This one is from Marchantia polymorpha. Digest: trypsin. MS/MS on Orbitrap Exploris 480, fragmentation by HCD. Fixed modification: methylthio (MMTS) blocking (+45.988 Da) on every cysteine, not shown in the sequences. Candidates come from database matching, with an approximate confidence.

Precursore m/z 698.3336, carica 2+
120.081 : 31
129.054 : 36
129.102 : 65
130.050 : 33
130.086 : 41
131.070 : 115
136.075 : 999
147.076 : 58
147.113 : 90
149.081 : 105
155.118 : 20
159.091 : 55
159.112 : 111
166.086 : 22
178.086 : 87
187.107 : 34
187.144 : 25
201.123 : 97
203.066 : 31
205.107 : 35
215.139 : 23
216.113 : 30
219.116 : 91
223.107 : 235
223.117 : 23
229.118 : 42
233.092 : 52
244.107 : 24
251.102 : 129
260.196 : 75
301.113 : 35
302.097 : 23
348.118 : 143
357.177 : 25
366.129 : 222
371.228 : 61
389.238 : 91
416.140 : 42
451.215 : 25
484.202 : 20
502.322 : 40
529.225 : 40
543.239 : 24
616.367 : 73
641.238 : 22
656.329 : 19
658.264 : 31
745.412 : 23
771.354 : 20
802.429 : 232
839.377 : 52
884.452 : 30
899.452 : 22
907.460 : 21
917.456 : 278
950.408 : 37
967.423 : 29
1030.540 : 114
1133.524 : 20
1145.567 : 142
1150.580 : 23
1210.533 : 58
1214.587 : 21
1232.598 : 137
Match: YSDLDGENIELK
Certainty: secure, 99%
PTMs: none
Chemical formula: C60H94N14O24
Theoretical neutral mass: 1394.6565 Da
Precursor error: -2.8 ppm
Matched intensity: 71%
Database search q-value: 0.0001
Protein: C2 domain-containing protein (AXG93_879s1070, A0A176WS12)
Protein positions: 632-643
Organism: Marchantia polymorpha
Measured neutral mass: 1394.653 Da
Peak assignments:
y1-H2O: 129.10
y1-NH3: 130.09
imm. Y: 136.08
y1: 147.11
internal-DL-CO: 201.12
internal-SD: 203.07
a2: 223.11
internal-DL: 229.12
b2-H2O: 233.09
b2: 251.10
y2: 260.20
internal-GEN: 301.11
internal-DGE: 302.10
b3-H2O: 348.12
internal-ENI: 357.18
b3: 366.13
y3-H2O: 371.23
y3: 389.24
internal-DGEN: 416.14
y4: 502.32
y5: 616.37
y6: 745.41
y7: 802.43
y8-H2O: 899.45
y8: 917.46
y9: 1030.54
y10: 1145.57
y11-H2O: 1214.59
y11: 1232.60